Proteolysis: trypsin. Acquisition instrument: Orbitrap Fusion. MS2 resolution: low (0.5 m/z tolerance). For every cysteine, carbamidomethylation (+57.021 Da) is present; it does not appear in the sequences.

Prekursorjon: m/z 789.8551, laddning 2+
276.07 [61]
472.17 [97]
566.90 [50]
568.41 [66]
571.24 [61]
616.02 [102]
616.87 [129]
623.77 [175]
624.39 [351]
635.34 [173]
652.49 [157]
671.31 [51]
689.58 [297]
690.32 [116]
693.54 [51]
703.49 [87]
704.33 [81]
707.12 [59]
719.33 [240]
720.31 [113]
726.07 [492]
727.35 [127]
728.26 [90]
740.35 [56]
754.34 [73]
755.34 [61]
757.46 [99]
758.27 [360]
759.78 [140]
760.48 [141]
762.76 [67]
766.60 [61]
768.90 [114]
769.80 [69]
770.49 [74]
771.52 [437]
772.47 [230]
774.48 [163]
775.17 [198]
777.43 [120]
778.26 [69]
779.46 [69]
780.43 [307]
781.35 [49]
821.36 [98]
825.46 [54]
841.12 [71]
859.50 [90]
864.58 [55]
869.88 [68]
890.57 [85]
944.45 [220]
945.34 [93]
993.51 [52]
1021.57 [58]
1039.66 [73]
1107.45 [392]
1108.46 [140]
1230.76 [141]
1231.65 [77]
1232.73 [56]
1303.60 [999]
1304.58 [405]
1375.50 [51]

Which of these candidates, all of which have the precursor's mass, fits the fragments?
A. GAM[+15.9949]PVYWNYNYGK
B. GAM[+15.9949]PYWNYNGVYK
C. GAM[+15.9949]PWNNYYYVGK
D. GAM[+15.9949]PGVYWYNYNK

Final answer: A, GAM[+15.9949]PVYWNYNYGK. Matched b and y ions per candidate: 11 for A, 4 for B, 5 for C and 4 for D.

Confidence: almost certain, 99%
Annotated peaks:
  1303.60 y10+
  726.07 y11++
  1304.58 y10+ isotope
  1107.45 y8+
  758.27 y6+
  780.43 precursor-H2O++
  944.45 y7+
  635.34 b6+
  652.49 y10++
  1108.46 y8+ isotope
  821.36 b7+
  472.17 b5+
  945.34 y7+ isotope
  276.07 b3+
  740.35 y6-H2O+
  1375.50 b11+